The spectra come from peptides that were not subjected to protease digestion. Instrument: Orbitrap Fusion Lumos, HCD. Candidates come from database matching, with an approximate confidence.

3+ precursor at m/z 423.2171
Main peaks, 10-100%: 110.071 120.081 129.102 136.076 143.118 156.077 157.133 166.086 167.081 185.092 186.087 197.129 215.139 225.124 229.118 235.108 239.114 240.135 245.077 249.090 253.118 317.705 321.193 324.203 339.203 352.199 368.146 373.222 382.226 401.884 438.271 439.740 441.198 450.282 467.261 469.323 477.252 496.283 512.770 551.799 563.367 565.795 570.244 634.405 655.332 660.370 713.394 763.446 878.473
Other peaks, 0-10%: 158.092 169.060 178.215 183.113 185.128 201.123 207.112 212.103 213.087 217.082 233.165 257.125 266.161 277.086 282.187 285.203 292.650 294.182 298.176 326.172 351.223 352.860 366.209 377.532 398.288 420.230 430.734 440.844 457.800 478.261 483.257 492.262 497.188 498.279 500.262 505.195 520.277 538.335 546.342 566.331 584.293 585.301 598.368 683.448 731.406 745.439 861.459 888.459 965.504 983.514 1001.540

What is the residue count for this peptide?
10 residues.

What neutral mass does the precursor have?
Applying (m/z − 1.00728) × 3 yields 1266.629 Da.

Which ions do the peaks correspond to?
- 166.086: y1 +F
- 294.182: y2 +K
- 450.282: y3 +R
- 563.367: y4 +L
- 282.187: y4^2
- 634.405: y5 +A
- 317.705: y5^2
- 763.446: y6 +E
- 382.226: y6^2
- 878.473: y7 +D
- 439.740: y7^2
- 496.283: y8^2 +L
- 277.086: b2 +M[+15.9949]E
- 505.195: b4 +LD
- 546.342: y4-NH3
- 745.439: y6-H2O
- 373.222: y6-H2O^2
- 430.734: y7-H2O^2
- 551.799: y9-H2O^2
- 213.087: b2-CH4SO
- 326.172: b3-CH4SO
- 441.198: b4-CH4SO
- 570.244: b5-CH4SO
- 249.090: a2
- 401.884: p-CH4SO^3
- 398.288: int. LRK
- 469.323: int. ALRK
- 120.081: imm(F)

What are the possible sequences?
{"M[+15.9949]ELDEALRKF": "99%"}